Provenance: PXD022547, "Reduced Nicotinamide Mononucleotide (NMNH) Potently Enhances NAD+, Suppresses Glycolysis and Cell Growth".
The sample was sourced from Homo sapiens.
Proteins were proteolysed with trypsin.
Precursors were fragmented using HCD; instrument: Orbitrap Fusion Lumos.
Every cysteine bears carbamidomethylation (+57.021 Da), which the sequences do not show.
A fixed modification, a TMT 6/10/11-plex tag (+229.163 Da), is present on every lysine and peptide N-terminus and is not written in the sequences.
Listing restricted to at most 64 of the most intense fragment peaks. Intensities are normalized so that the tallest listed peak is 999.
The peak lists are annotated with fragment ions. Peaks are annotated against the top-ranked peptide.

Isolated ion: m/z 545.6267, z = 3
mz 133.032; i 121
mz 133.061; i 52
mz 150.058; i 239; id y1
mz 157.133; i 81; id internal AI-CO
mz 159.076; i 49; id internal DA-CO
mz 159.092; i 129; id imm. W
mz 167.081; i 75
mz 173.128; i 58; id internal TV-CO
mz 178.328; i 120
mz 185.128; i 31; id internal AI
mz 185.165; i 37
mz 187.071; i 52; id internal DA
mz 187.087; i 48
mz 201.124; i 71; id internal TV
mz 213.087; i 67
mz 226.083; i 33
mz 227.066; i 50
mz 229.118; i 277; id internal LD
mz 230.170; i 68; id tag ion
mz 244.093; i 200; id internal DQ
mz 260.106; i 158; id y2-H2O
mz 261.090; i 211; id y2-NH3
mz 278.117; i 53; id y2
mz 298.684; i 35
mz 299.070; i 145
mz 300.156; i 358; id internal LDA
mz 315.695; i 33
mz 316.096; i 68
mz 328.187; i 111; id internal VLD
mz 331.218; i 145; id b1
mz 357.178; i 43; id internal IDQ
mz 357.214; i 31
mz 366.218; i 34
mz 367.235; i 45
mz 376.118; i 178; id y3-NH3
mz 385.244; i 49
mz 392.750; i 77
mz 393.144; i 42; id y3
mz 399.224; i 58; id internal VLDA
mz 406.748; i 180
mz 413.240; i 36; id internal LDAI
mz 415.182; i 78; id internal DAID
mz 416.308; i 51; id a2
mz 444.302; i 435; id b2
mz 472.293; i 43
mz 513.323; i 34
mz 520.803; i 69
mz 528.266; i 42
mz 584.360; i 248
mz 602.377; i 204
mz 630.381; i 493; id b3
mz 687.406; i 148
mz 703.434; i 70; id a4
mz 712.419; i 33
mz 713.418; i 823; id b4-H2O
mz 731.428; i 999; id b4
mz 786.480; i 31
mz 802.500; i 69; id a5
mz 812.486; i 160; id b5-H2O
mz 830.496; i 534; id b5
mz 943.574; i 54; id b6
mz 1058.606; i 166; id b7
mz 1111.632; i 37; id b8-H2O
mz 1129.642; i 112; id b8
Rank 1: TLWTVLDAIDQM
Conf.: near certain, 99%
Formula: C71[13C]4H120N15[15N]O22S | Calculated monoisotopic mass: 1633.8588 Da | Share of listed intensity explained: 76% | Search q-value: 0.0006 | Neutral mass: 1633.858 Da